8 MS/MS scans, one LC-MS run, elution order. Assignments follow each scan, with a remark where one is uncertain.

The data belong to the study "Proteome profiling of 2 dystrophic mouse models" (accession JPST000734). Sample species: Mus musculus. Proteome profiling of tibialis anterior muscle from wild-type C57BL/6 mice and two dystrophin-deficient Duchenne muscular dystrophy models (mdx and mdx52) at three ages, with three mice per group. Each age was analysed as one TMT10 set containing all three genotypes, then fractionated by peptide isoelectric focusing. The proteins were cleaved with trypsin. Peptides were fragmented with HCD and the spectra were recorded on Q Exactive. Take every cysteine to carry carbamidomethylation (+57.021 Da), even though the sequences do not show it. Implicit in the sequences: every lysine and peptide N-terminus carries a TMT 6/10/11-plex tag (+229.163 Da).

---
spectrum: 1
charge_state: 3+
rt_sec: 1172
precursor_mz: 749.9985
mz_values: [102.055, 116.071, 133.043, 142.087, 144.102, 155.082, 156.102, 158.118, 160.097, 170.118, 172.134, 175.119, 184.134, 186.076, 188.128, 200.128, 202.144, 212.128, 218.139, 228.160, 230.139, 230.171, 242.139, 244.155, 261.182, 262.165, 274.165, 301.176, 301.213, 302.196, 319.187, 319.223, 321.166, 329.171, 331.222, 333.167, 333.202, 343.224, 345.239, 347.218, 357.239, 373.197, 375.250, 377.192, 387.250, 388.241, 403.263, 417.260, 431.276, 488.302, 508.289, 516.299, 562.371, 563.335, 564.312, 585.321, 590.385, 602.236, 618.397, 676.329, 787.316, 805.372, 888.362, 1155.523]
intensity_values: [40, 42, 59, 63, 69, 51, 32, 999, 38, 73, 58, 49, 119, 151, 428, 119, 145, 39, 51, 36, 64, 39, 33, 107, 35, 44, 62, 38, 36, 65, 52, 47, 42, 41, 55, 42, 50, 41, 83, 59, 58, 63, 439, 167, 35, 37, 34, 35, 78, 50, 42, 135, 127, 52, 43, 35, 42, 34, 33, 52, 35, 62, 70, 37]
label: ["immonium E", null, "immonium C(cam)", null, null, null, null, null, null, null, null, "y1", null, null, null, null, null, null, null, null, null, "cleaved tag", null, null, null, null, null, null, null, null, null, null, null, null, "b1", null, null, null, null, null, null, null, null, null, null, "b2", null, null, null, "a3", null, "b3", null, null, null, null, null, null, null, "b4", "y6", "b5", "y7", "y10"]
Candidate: TGQCECQPGITGQ[Deamidated]HCER (confidence 0.40)

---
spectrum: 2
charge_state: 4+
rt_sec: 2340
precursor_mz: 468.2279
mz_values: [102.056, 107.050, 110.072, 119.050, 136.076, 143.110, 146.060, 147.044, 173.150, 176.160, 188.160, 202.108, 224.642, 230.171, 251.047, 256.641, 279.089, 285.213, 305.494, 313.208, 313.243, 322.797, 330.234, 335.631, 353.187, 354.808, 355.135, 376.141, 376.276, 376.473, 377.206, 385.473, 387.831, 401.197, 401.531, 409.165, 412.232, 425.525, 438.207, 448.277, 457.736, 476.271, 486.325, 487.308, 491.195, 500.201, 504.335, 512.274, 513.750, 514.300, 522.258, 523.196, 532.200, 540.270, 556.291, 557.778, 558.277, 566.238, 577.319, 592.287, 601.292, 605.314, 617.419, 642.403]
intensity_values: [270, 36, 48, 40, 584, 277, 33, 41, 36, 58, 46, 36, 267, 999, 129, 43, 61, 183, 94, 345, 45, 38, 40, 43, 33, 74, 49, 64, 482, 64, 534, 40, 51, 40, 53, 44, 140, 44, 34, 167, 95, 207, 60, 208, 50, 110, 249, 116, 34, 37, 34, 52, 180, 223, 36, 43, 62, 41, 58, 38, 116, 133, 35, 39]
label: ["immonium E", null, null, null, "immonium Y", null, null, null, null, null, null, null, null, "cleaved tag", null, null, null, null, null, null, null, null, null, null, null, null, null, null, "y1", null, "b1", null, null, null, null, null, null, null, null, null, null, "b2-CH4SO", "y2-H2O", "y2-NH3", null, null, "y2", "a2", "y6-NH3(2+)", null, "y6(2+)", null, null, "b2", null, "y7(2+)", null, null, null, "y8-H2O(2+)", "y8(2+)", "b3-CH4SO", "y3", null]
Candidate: M[Oxidation]YESAECVIQK with a potassium ion in place of a proton (+37.956 Da) (unlocalised) (confidence 0.90)

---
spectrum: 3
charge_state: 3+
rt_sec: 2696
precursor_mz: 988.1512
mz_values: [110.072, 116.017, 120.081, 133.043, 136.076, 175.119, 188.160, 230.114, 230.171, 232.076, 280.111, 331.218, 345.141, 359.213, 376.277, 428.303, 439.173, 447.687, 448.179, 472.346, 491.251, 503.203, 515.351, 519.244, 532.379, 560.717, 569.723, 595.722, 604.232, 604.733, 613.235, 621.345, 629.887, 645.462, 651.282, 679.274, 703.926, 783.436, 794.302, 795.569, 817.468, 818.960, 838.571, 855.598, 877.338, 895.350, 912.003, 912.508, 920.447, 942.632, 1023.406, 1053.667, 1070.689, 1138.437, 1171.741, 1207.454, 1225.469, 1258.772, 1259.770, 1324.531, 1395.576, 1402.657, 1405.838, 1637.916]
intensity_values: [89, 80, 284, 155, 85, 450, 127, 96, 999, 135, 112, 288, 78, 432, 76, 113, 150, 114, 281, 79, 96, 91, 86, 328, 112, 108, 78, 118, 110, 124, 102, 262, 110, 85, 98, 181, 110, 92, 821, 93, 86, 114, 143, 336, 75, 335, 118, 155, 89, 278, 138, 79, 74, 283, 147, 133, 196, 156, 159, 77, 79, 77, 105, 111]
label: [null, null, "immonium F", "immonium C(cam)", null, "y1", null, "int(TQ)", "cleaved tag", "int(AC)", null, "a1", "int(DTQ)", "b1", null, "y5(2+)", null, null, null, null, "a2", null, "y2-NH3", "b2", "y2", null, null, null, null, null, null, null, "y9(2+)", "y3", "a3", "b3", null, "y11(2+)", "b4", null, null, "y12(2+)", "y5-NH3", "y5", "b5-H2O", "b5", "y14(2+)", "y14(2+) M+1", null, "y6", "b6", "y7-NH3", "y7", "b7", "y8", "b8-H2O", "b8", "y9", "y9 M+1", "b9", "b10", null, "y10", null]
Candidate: ECCDTQDSVACFSTQSPLLKR selected as M+2 (confidence 0.99)

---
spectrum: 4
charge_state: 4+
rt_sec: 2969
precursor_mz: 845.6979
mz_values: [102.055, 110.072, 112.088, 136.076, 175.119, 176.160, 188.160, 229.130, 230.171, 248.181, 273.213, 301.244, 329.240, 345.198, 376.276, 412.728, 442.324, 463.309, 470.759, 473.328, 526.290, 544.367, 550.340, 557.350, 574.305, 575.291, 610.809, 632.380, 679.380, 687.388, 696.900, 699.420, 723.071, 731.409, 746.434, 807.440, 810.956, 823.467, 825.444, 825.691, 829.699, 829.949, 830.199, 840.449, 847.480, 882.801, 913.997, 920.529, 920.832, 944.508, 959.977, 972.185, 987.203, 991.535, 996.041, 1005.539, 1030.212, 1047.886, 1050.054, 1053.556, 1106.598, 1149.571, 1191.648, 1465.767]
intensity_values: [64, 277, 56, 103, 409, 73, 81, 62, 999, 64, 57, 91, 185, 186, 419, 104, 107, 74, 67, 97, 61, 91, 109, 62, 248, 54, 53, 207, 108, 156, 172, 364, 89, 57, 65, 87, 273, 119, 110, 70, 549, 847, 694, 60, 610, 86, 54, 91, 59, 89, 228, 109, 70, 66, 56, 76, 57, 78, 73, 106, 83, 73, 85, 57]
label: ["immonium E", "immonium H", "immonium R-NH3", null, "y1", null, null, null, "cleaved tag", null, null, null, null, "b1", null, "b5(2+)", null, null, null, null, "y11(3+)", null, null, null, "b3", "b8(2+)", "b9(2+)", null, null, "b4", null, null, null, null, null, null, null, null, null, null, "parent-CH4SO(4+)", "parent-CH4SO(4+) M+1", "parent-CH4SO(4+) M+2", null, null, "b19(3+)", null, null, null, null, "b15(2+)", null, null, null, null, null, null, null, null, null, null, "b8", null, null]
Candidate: DTQLHLDD[Dehydrated]ALRGQEDLKEQLAM[Oxidation]VER (confidence 0.20); else DTQLHLD[Dehydrated]DALRGQEDLKEQLAM[Oxidation]VER (confidence 0.20)
These differ only in where the modification sits.

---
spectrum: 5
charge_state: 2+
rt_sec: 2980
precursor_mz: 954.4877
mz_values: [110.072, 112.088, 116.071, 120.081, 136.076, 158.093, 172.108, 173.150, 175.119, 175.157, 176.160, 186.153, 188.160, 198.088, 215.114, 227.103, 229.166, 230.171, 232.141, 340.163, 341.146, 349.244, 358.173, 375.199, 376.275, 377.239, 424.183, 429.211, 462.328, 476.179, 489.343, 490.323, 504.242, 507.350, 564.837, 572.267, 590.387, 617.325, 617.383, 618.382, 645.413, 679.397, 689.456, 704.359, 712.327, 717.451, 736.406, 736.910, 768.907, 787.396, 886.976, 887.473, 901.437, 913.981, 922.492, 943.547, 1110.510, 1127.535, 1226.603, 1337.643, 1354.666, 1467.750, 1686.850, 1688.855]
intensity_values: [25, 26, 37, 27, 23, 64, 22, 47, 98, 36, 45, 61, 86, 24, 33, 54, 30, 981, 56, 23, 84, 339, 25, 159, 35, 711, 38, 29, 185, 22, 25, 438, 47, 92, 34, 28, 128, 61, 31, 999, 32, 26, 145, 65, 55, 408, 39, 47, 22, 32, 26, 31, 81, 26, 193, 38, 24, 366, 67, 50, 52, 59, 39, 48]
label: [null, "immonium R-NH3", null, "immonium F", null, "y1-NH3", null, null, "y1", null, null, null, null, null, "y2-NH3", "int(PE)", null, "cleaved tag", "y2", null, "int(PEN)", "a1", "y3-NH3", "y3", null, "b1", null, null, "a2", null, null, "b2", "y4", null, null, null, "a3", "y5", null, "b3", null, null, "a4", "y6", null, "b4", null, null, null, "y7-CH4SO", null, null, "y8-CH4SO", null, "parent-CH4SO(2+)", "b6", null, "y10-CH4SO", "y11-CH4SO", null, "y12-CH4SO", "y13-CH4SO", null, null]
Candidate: FIQVPENM[Oxidation]SIEE[Methyl]GR (confidence 0.90)

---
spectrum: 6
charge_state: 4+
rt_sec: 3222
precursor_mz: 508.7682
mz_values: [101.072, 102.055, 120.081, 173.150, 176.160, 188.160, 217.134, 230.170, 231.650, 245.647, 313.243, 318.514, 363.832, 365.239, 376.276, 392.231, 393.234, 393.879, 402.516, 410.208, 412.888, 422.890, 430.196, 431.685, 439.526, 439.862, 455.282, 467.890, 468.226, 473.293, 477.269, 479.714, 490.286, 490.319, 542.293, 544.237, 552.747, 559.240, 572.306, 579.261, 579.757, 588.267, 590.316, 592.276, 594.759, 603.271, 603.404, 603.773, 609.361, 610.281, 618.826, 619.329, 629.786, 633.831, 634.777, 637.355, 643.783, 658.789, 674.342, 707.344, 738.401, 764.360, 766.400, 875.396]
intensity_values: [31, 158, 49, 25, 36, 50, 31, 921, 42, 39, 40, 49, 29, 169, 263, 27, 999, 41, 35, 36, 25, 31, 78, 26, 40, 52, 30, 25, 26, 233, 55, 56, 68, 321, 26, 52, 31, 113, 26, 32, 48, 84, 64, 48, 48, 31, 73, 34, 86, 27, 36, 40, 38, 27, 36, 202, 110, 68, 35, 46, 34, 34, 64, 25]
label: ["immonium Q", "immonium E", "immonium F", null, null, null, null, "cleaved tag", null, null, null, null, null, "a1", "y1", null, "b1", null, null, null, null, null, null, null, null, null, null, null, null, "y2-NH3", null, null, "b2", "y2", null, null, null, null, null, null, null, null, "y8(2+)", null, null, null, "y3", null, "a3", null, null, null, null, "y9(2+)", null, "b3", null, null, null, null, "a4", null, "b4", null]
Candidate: YPFESPEAQLLNK with a calcium ion in place of two protons (+37.947 Da); the site is not settled (confidence 0.90)

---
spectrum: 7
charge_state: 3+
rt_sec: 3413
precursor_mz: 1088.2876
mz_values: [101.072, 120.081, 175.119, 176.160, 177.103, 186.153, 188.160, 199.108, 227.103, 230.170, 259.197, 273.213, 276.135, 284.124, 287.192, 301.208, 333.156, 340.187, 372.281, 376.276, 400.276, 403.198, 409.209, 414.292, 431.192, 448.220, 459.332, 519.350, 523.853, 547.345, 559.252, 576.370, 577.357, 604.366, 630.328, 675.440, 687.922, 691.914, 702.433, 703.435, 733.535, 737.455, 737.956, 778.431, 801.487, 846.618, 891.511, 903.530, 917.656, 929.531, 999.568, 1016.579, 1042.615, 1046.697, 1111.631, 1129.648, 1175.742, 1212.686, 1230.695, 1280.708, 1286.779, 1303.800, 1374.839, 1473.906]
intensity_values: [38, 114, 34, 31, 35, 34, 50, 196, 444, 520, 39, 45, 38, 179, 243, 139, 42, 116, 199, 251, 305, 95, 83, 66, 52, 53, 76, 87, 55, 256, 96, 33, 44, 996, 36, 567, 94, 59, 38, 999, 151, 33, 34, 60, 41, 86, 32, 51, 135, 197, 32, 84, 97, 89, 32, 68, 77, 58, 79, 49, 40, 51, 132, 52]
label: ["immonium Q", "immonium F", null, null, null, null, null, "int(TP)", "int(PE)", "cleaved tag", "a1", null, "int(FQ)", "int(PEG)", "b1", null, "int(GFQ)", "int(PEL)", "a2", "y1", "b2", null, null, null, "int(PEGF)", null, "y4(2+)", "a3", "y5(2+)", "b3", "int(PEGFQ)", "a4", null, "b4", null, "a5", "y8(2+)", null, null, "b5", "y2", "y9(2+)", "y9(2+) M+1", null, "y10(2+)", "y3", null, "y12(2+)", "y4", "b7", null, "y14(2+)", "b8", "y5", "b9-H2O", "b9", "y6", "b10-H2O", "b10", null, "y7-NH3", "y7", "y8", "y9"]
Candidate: GLFGVPELSTPEGFQVAQEEALKK selected as M+1 (confidence 0.99)

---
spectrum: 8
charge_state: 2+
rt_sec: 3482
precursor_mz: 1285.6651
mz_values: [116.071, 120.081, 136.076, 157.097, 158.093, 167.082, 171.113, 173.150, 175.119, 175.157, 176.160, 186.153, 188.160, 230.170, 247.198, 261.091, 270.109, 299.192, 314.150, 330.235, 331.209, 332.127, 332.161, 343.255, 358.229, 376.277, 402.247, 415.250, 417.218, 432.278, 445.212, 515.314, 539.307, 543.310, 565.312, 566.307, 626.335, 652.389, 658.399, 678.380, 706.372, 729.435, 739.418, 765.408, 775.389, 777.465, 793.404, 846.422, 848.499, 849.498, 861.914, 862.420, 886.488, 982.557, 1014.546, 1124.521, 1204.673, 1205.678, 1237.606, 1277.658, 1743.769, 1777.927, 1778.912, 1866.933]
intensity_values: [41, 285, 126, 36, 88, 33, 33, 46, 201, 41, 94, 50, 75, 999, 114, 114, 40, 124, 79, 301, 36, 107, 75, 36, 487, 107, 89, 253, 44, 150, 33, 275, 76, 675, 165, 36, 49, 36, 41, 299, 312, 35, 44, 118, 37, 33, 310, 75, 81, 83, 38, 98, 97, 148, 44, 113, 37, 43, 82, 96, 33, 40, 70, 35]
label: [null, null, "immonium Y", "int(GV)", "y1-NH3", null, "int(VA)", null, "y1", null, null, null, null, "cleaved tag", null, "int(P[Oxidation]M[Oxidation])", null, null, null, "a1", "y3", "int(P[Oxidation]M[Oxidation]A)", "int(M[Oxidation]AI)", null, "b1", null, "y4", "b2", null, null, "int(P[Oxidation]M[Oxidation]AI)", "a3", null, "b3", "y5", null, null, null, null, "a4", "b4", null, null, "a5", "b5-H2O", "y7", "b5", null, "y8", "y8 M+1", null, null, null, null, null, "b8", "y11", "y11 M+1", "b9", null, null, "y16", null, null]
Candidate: QGQYSP[Oxidation]M[Oxidation]AIEEQVAVIYAGVR (confidence 0.75)